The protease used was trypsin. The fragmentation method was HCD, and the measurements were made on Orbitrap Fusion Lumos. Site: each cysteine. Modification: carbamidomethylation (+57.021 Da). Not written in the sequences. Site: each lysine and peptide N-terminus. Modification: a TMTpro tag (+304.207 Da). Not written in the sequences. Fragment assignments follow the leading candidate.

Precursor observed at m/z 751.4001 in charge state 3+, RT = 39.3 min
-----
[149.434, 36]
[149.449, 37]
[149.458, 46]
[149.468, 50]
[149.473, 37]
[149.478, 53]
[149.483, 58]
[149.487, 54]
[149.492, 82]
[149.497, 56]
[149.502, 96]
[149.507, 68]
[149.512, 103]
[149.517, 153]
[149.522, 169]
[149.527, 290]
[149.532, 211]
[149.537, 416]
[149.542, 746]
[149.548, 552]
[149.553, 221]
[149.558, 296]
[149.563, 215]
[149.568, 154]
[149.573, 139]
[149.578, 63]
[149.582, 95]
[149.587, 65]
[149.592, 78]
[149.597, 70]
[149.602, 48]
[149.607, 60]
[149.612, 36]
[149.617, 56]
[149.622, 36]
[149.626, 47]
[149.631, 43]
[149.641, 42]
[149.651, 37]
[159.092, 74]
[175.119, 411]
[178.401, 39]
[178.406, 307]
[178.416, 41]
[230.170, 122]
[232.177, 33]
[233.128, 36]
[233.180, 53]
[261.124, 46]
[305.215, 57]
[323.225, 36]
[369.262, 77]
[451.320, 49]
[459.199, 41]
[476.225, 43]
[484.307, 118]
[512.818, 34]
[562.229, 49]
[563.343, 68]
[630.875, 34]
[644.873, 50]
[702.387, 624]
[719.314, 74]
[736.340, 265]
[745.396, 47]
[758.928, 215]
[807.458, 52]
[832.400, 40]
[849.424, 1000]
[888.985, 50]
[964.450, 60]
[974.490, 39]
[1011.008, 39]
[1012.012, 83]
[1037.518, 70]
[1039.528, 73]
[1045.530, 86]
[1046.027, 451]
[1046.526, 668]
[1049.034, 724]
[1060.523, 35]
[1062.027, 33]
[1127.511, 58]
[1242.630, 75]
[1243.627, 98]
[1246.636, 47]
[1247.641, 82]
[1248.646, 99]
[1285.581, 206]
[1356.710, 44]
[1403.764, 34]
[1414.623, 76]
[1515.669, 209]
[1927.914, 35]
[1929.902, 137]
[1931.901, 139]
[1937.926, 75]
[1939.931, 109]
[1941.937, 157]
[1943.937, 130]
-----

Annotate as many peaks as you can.
175.119  y1 +R
476.225  y3 +WD
736.340  y5 +PY
849.424  y6 +L
964.450  y7 +D
1127.511  y8 +Y
1285.581  y10 +GT
1414.623  y11 +E
1515.669  y12 +T
369.262  b1^2 +K
484.307  b3^2 +TE
512.818  b4^2 +G
563.343  b5^2 +T
644.873  b6^2 +Y
1403.764  b7 +D
702.387  b7^2
758.928  b8^2 +L
807.458  b9^2 +P
888.985  b10^2 +Y
459.199  y3-17
719.314  y5-17
832.400  y6-17
745.396  p-18^3
562.229  internal-PYWD
159.092  imm. W
305.215  tag ion

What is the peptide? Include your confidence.
KTEGTYDLPYWDR (secure, 99%)